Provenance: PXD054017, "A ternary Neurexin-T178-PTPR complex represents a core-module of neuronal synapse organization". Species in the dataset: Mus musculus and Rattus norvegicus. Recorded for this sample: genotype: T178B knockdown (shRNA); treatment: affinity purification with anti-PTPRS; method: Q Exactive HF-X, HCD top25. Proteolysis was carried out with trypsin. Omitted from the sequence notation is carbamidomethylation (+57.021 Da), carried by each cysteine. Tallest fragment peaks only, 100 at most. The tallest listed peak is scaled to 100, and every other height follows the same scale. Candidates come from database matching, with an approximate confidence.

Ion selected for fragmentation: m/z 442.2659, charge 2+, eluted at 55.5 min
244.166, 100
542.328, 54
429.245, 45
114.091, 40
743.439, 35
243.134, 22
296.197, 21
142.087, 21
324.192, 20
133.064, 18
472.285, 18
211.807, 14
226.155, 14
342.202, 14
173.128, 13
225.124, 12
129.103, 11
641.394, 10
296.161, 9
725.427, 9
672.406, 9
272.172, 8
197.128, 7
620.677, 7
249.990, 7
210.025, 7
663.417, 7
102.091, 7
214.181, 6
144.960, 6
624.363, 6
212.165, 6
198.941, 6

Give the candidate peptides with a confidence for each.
{"(fo)-LTVLGQPK": "85%"}

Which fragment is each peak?
114.091 (a1) | 129.103 (y1-H2O) | 142.087 (b1) | 225.124 (b2-H2O) | 226.155 (y2-H2O) | 243.134 (b2) | 244.166 (y2) | 324.192 (b3-H2O) | 342.202 (b3) | 429.245 (y4) | 542.328 (y5) | 641.394 (y6) | 725.427 (y7-NH3)

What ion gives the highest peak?
Ion: y2. m/z: 244.166. Corresponds to the last 2 residues (PK), charge 1+.

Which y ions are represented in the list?
y2, y4, y5 and y6.